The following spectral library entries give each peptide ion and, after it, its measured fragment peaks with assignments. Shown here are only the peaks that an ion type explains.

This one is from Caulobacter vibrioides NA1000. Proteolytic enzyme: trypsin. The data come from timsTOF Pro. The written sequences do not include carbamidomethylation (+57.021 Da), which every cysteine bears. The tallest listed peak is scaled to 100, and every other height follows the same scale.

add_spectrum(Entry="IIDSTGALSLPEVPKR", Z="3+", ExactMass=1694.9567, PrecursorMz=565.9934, ms2=[(199.180, 2, "a2"), (342.200, 3, "b3"), (400.267, 15, "y3"), (439.251, 4, "int(LPEV)"), (499.331, 4, "y4"), (511.310, 2, "y9-NH3^2+"), (628.371, 14, "y5"), (634.374, 3, "y12^2+"), (634.874, 4, "y12^2+ iso1"), (658.343, 2, "b7"), (677.885, 2, "y13^2+"), (725.429, 100, "y6"), (735.402, 10, "y14^2+"), (771.422, 5, "b8"), (791.943, 4, "y15^2+"), (838.508, 10, "y7"), (840.452, 7, "b9-H2O"), (925.549, 14, "y8"), (1038.630, 7, "y9"), (1166.690, 14, "y11")])
Confidence: 0.99

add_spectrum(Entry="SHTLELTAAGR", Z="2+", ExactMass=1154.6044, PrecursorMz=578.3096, ms2=[(225.097, 13, "b2"), (303.178, 2, "y3"), (308.131, 2, "b3-H2O"), (326.146, 10, "b3"), (374.214, 6, "y4"), (439.230, 5, "b4"), (475.262, 9, "y5"), (534.790, 2, "y10^2+"), (535.294, 3, "y10^2+ iso1"), (588.346, 10, "y6"), (681.352, 2, "b6"), (717.387, 11, "y7"), (764.390, 3, "b7-H2O"), (830.475, 26, "y8"), (913.514, 7, "y9-H2O"), (914.497, 2, "y9-NH3"), (931.521, 35, "y9"), (1050.567, 9, "y10-H2O"), (1155.612, 100, "precursor")])
Confidence: 0.99

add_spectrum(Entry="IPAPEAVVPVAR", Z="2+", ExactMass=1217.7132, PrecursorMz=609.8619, ms2=[(211.142, 1, "b2"), (246.153, 1, "y2"), (264.169, 1, "b3-H2O"), (282.180, 7, "b3"), (379.236, 2, "b4"), (442.276, 5, "y4"), (504.793, 3, "y10^2+"), (508.271, 1, "b5"), (541.342, 6, "y5"), (565.299, 2, "int(PAPEAV)"), (640.412, 7, "y6"), (711.452, 8, "y7"), (840.487, 5, "y8"), (937.549, 46, "y9"), (1008.586, 11, "y10"), (1105.639, 32, "y11"), (1218.723, 100, "precursor")])
Confidence: 0.99